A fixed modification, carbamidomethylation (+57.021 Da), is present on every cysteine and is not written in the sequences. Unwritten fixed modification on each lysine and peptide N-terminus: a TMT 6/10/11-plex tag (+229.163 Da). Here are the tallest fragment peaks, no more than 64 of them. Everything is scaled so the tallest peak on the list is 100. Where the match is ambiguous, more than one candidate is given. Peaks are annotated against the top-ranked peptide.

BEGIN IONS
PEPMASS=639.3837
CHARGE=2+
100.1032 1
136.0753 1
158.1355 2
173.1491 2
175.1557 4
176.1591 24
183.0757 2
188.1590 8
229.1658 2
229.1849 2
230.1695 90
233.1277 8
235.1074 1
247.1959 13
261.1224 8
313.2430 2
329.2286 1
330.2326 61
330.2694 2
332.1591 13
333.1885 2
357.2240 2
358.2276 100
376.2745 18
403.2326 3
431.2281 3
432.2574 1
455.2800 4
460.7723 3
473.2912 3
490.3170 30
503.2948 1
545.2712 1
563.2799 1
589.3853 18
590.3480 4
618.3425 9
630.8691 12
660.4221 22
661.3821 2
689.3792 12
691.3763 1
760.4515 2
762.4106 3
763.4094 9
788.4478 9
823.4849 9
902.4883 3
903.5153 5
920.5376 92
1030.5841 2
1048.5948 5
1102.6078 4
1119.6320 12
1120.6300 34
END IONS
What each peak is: y1 +K at 376.2745, y2 +N at 490.3170, y3 +V at 589.3853, y4 +A at 660.4221, y5 +Y at 823.4849, y6 +P at 920.5376, y6²⁺ at 460.7723, b1 +Q at 358.2276, b2 +P at 455.2800, b3 +Y at 618.3425, b4 +A at 689.3792, b5 +V at 788.4478, b6 +N at 902.4883, y2-NH3 at 473.2912, y6-NH3 at 903.5153, a1 at 330.2326, a3 at 590.3480, a4 at 661.3821, a5 at 760.4515, p-NH3²⁺ at 630.8691, int(PY-CO) at 233.1277, int(YA) at 235.1074, int(PY) at 261.1224, int(PYA) at 332.1591, int(PYAV) at 431.2281, int(PYAVN) at 545.2712, imm. Y at 136.0753, whole tag at 230.1695
Peptide matches:
1) QPYAVNK 99%
Formula: C53[13C]8H98N12[15N]2O15 | Monoisotopic mass: 1276.7545 Da | Mass error: -1.3 ppm | Intensity explained: 79% | Cleavages seen: 6 of 6 | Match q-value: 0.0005 | Protein: Large ribosomal subunit protein uL4 C-terminal domain-containing protein (NEMVEDRAFT_v1g237610, A7SZ61) | Position in protein: 48-54 | Species: Nematostella vectensis | Measured neutral mass: 1276.753 Da | Order taken from the database: none

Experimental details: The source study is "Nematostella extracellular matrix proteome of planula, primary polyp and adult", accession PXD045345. In terms of species, the sample is from Nematostella vectensis. Conditions of this sample: material: decellularized mesoglea (extracellular matrix). Peptides were produced with trypsin as the protease. Instrument = Q Exactive.